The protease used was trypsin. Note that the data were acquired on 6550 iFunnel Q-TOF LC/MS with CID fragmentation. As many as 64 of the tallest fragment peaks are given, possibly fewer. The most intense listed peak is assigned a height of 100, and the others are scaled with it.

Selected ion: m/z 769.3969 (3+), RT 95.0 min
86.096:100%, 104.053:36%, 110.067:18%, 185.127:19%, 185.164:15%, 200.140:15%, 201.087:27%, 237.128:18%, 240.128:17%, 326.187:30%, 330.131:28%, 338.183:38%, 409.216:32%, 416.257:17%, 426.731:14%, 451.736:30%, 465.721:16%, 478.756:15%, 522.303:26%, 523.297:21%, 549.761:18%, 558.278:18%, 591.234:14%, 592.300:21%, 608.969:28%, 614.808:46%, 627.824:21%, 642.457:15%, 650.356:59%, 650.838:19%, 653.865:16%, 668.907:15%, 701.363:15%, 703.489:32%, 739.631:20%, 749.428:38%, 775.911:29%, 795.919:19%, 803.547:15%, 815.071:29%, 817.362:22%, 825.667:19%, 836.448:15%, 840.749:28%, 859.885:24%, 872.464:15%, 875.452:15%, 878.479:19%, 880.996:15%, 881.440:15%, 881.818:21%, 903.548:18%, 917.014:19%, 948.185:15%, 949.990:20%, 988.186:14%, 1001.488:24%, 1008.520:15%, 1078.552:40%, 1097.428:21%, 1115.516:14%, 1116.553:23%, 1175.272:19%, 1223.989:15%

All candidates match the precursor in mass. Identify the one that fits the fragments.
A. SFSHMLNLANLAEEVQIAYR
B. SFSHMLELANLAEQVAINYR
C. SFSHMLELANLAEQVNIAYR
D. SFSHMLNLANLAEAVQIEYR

A, peptide SFSHMLNLANLAEEVQIAYR. How many b and y ions does each candidate match? 13 for A, 1 for B, 3 for C and 9 for D.

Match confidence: 0.99
Peak annotations:
- 86.096: L/I immonium
- 104.053: M immonium
- 330.131: internal AEE
- 338.183: y2
- 409.216: y3
- 465.721: b8^2
- 522.303: y4
- 549.761: b10-NH3^2
- 558.278: b10^2
- 614.808: b11^2
- 650.356: y5
- 749.428: y6
- 817.362: b7
- 878.479: y7
- 1001.488: b9
- 1078.552: y9
- 1115.516: b10